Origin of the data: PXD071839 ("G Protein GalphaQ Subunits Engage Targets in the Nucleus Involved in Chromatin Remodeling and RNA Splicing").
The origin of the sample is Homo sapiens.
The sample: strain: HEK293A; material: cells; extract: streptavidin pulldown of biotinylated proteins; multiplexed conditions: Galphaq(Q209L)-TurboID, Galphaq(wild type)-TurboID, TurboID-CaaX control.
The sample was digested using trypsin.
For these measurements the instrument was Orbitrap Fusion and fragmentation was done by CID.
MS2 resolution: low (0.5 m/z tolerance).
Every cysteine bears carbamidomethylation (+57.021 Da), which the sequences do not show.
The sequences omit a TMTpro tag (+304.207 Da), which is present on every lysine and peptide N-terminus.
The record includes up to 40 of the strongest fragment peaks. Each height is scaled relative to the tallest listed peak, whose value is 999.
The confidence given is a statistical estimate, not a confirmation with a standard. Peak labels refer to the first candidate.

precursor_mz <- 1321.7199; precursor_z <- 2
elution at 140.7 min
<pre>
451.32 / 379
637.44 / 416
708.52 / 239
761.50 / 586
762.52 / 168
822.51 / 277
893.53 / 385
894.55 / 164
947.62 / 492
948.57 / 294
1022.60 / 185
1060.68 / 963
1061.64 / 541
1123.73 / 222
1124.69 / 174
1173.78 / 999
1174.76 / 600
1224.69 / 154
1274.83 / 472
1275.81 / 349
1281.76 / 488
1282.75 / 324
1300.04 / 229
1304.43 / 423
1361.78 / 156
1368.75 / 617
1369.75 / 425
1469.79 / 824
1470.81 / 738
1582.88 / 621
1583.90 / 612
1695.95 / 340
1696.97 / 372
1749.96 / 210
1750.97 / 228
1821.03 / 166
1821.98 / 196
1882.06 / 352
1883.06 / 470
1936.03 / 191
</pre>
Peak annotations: 451.32 y1, 637.44 y2, 708.52 y3, 761.50 b4, 762.52 b4 isotope, 822.51 y4, 893.53 y5, 894.55 y5 isotope, 947.62 b5, 948.57 b5 isotope, 1022.60 y6, 1060.68 b6, 1061.64 b6 isotope, 1123.73 y7, 1124.69 y7 isotope, 1173.78 b7, 1174.76 b7 isotope, 1224.69 y8, 1274.83 b8, 1275.81 b8 isotope, 1281.76 y9, 1282.75 y9 isotope, 1361.78 b9, 1368.75 y10, 1369.75 y10 isotope, 1469.79 y11, 1470.81 y11 isotope, 1582.88 y12, 1583.90 y12 isotope, 1695.95 y13, 1696.97 y13 isotope, 1749.96 b13, 1750.97 b13 isotope, 1821.03 b14, 1821.98 b14 isotope, 1882.06 y14, 1883.06 y14 isotope
Candidate peptides: {"INTQWLLTSGTTEANAWK": "99%"}
Calculated mass: 2641.4361 Da; Explained intensity: 95%; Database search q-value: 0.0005; Neutral mass: 2641.425 Da; Order not fixed by the main ion series: I1-Q4